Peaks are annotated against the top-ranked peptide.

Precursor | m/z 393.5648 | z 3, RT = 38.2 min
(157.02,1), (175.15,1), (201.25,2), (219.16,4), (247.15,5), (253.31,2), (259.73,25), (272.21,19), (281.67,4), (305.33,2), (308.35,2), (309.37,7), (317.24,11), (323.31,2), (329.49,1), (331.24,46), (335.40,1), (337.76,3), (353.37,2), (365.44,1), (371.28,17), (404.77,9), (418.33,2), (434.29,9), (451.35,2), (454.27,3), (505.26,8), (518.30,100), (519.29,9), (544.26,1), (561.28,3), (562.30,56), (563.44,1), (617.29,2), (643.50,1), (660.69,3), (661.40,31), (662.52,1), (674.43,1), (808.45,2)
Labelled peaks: {"y2+ +PR": 272.21, "y3+ +V": 371.28, "y4+ +F": 518.30, "y4++": 259.73, "y5+ +V": 617.29, "y5++": 309.37, "y6+ +G": 674.43, "y6++": 337.76, "b1+ +[+304.2054]-E": 434.29, "b2+ +A": 505.26, "b3+ +G": 562.30, "b3++": 281.67, "b4+ +V": 661.40, "b4++": 331.24, "b5+ +F": 808.45, "b5++": 404.77, "b6++ +V": 454.27, "y4+ iso1": 519.29, "b3+ iso1": 563.44, "b4+ iso1": 662.52}
Assignment: [+304.2054]-EAGVFVPR (99%)
PTMs: an iTRAQ 8-plex tag on the N-terminus; Calculated monoisotopic mass: 1177.6762 Da; Bond coverage: 6 of 7; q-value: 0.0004; Protein match: ATP-citrate synthase (Acly, P16638); Protein positions: 780-787; Observed mass: 1177.673 Da; Residues whose order the peaks leave open: P7-R8

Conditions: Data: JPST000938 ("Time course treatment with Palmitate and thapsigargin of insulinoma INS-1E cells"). Sampled organism(s): Rattus rattus. The sample: material: INS-1E insulinoma cells; strain: INS-1E. The peptides come from proteins digested with trypsin. Mass spectrometer: LTQ Orbitrap Velos. Fragmentation method: CID. Fragment tolerance: 0.5 m/z.